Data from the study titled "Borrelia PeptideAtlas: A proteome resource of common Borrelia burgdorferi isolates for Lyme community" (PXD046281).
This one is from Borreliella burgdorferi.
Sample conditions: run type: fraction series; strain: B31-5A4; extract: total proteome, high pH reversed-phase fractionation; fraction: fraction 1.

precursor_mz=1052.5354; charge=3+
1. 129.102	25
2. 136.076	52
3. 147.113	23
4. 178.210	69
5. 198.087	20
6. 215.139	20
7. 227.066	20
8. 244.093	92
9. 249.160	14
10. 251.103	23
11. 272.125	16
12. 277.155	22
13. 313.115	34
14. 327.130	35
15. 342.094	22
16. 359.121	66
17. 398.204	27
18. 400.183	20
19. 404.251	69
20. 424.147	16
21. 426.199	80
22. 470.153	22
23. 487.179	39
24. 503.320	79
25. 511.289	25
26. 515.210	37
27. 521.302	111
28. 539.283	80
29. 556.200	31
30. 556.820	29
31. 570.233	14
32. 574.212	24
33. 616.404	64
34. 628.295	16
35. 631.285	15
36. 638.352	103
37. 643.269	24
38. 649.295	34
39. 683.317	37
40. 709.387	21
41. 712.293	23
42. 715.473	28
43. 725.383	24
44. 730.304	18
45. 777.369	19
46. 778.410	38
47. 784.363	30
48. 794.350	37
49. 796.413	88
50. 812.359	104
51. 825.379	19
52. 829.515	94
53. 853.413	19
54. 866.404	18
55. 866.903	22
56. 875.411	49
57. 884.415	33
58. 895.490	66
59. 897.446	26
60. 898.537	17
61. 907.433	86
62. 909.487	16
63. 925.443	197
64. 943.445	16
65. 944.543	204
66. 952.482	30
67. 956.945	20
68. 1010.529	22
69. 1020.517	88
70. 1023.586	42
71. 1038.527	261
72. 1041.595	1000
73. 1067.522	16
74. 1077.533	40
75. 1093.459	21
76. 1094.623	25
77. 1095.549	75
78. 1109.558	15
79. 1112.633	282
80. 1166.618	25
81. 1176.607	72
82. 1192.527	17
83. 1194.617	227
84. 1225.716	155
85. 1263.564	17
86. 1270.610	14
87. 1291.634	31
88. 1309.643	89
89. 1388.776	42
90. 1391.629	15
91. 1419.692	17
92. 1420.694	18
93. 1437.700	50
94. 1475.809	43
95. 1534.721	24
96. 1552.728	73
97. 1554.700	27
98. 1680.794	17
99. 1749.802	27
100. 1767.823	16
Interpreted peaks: {"y(1)": 147.113, "y(4)": 404.251, "y(5)": 503.320, "y(6)": 616.404, "y(7)": 715.473, "y(8)": 829.515, "y(9)": 944.543, "y(10)": 1041.595, "y(10)²⁺": 521.302, "y(11)": 1112.633, "y(11)²⁺": 556.820, "y(12)": 1225.716, "y(13)": 1388.776, "y(14)": 1475.809, "b(6)": 649.295, "b(7)": 812.359, "b(8)": 925.443, "b(9)": 1038.527, "b(10)": 1095.549, "b(11)": 1194.617, "b(12)": 1309.643, "b(13)": 1437.700, "b(14)": 1552.728, "b(15)": 1680.794, "b(16)": 1767.823, "b(16)²⁺": 884.415, "b(23)²⁺": 1270.610, "y(1)-H2O": 129.102, "y(10)-H2O": 1023.586, "y(11)-H2O": 1094.623, "b(6)-H2O": 631.285, "b(7)-H2O": 794.350, "b(8)-H2O": 907.433, "b(9)-H2O": 1020.517, "b(10)-H2O": 1077.533, "b(11)-H2O": 1176.607, "b(12)-H2O": 1291.634, "b(13)-H2O": 1419.692, "b(14)-H2O": 1534.721, "b(16)-H2O": 1749.802, "b(16)-H2O²⁺": 875.411, "b(17)-H2O²⁺": 956.945, "a(2)": 215.139, "a(7)": 784.363, "a(8)": 897.446, "a(9)": 1010.529, "a(11)": 1166.618, "int. DQ": 244.093, "int. YI-CO": 249.160, "int. SY": 251.103, "int. GVD": 272.125, "int. YI": 277.155, "int. PN(deam)N": 327.130, "int. DQD": 359.121, "int. GVDQ": 400.183, "int. PN(deam)NV": 426.199, "int. DQDQ": 487.179, "int. PN(deam)NVI": 539.283, "int. PN(deam)NVIV": 638.352, "Y immonium": 136.076, "b(13)-H2O iso1": 1420.694}
ID: ELGPDHYIIGVDQDQSYLAPN(deam)NVIVSAVK
P(correct): 0.95
Precursor neutral mass: 3154.584 Da; Order taken from the database: E1-H6, S26-V28